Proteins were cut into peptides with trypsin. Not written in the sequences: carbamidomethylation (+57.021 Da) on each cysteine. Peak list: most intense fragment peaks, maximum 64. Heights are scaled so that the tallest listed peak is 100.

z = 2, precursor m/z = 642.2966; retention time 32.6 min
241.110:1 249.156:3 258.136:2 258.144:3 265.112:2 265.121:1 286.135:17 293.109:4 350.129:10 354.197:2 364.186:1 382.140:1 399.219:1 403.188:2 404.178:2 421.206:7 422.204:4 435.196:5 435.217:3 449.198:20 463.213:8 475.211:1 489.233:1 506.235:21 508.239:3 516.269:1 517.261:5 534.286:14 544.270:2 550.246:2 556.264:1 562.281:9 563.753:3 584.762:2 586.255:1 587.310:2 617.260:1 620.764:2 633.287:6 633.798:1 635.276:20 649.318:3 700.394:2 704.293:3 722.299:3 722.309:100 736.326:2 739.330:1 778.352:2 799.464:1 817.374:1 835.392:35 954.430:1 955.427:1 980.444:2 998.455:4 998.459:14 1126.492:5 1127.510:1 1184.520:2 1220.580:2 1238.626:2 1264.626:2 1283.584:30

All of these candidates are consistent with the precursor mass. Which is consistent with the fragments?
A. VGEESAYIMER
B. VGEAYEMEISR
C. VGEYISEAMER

Which one? C, VGEYISEAMER. The matched b and y ions number 8 for A, 4 for B and 14 for C.

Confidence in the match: 99%
Peaks accounted for: a3 at 258.144, b3 at 286.135, internal-EY at 293.109, internal-GEY at 350.129, internal-YIS at 364.186, a4 at 421.206, y3 at 435.196, b4 at 449.198, internal-GEYI at 463.213, y4 at 506.235, a5 at 534.286, b5-H2O at 544.270, b5 at 562.281, y5-H2O at 617.260, precursor-H2O++ at 633.287, precursor-NH3++ at 633.798, y5 at 635.276, b6 at 649.318, y6-H2O at 704.293, y6 at 722.309, b7 at 778.352, y7-H2O at 817.374, y7 at 835.392, b9 at 980.444, y8 at 998.459, y9 at 1127.510, y10 at 1184.520, precursor at 1283.584